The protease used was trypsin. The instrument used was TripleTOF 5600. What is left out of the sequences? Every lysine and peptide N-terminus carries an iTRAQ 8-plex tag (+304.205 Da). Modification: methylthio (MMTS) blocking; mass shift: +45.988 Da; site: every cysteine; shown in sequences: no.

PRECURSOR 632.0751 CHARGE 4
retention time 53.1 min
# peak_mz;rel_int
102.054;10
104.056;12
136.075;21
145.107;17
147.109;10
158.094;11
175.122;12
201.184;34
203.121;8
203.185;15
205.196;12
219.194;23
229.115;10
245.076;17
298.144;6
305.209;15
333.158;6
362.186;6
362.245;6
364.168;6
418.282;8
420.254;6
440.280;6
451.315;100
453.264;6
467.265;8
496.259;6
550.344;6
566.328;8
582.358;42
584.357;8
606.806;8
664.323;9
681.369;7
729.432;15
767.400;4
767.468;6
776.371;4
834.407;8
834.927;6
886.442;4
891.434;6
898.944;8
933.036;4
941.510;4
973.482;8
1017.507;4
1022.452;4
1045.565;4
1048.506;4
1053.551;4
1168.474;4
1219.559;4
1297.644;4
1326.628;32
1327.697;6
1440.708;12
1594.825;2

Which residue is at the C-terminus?
It is lysine (K).

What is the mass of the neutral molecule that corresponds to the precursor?
Evaluating 4 × (m/z − 1.00728) gives 2524.271 Da.

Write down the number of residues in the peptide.
15 residues in total.

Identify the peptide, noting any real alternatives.
  DRTQQYDDLIDEFMK [0.99]

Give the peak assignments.
  451.315 y1
  582.358 y2
  729.432 y3
  973.482 y5
  467.265 b5²⁺
  1326.628 b8
  834.407 b11²⁺
  898.944 b12²⁺
  1297.644 y8-NH3
  102.054 immonium E
  136.075 immonium Y

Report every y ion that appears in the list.
y1, y2, y3 and y5.

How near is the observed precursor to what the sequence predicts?
A theoretical m/z of 632.0755 puts the error at -0.6 ppm.

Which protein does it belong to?
NAD-dependent malic enzyme, mitochondrial (ME2, P23368), residues 226 to 240.